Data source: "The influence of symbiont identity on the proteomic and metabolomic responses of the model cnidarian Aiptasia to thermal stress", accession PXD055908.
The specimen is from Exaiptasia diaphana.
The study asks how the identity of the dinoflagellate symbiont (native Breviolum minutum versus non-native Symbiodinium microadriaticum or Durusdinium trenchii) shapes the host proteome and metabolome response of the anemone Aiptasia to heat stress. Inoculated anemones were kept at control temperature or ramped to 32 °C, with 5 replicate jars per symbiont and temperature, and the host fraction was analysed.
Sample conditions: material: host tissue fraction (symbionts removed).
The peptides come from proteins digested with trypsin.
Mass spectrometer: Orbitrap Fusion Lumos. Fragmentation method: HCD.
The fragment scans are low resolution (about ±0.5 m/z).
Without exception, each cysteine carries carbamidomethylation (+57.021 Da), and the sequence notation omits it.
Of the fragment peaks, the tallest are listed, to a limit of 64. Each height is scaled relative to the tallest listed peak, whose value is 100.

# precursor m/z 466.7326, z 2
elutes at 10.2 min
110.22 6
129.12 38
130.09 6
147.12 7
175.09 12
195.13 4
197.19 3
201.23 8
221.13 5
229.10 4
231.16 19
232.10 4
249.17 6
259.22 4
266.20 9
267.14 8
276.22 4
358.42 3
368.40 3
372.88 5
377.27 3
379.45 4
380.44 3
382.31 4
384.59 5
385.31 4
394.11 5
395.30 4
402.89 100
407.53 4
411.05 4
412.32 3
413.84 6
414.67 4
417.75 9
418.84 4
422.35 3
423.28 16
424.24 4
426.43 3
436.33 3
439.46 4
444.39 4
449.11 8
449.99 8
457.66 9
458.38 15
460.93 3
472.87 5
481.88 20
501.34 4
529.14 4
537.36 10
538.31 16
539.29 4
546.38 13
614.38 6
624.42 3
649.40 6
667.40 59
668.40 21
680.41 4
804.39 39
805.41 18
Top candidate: KHEDFTR
Reliability: almost certain
Mods: none
Elemental formula: C40H61N13O13
Calculated mass: 931.4512 Da
Error: -0.6 ppm
Protein: Spectrin alpha chain (A0A913XIN2)
Neutral mass: 931.451 Da
Order taken from the database: none
Fragment assignments:
175.09	y1
276.22	y2
423.28	y3
538.31	y4
667.40	y5
804.39	y6
402.89	y6++
266.20	b2
259.22	y2-NH3
649.40	y5-H2O
249.17	b2-NH3
377.27	b3-H2O
457.66	parent-H2O++
110.22	imm H
424.24	y3 isotope
539.29	y4 isotope
668.40	y5 isotope
805.41	y6 isotope